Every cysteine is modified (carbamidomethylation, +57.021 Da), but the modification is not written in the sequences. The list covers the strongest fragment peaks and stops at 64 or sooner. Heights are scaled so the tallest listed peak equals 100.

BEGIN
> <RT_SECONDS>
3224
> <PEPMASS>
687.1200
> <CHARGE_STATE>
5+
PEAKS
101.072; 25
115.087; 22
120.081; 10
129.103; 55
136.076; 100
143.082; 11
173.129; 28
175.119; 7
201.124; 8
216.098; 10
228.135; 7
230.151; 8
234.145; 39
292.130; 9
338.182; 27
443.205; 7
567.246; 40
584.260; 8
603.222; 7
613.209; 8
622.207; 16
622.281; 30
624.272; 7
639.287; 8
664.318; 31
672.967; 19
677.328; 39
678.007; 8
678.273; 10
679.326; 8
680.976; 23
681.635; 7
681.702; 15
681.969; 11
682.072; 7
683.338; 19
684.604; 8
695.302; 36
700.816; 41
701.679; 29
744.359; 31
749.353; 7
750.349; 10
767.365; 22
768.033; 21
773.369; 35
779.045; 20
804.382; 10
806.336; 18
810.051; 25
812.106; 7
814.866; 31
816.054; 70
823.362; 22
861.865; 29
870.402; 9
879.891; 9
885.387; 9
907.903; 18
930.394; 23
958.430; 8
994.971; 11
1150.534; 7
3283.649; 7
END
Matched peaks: 234.145 -> y2 +SK, 567.246 -> y5 +SMD, 695.302 -> y6 +Q, 823.362 -> y7 +Q, 1150.534 -> y19^2, 767.365 -> y19^3, 624.272 -> b11^2, 994.971 -> b17^2, 744.359 -> b19^3 +LE, 773.369 -> b20^3 +S, 816.054 -> b21^3 +Q, 870.402 -> b22^3 +Y, 129.103 -> y1-18, 678.273 -> y6-17, 806.336 -> y7-17, 101.072 -> immonium Q, 120.081 -> immonium F, 136.076 -> immonium Y
Proposed peptide: STSHFRTGEEDKKINEELESQYQQSMDSK
Match confidence: fairly high, 90%
Modifications: none | Elemental formula: C142H223N41O56S | From protein: Small acidic protein (SMAP, O00193) | Residues: 63-91 | Observed mass: 3430.564 Da

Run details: The specimen is from Homo sapiens. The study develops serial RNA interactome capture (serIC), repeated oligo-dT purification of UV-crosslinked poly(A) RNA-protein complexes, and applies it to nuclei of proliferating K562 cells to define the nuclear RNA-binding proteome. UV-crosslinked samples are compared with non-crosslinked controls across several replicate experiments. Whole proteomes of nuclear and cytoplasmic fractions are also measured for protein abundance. Experimental condition: strain: K562; material: cytoplasmic fraction; extract: total protein; method: nanoLC-MS/MS Q Exactive Plus, data-dependent; fraction: unfractionated. Peptides were generated by digestion with trypsin. Method used for fragmentation: HCD.